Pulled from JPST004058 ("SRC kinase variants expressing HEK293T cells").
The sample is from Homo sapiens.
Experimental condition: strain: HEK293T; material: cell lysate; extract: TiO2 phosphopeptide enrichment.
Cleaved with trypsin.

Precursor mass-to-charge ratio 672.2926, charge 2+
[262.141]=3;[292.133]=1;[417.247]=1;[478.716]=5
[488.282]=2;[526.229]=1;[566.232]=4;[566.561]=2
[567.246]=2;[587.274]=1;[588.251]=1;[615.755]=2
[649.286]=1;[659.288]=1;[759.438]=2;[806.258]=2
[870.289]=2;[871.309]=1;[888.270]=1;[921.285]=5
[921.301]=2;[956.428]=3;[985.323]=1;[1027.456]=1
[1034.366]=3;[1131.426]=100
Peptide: LVPLDY[Phospho]GEDDK (almost certain)
PTMs: phosphorylation on Y6
Theoretical neutral mass: 1342.5694 Da
Precursor mass error: +0.9 ppm
Share of listed intensity explained: 75%
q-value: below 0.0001
Source protein: RNA-binding protein 25 (RBM25, P49756)
Location: 712-722
Stretches of unproven order: Y6-D9, D10-K11
Identified fragments: y2 262.141, y10^2 615.755, y6 806.258, y7 921.285, y8 1034.366, y9 1131.426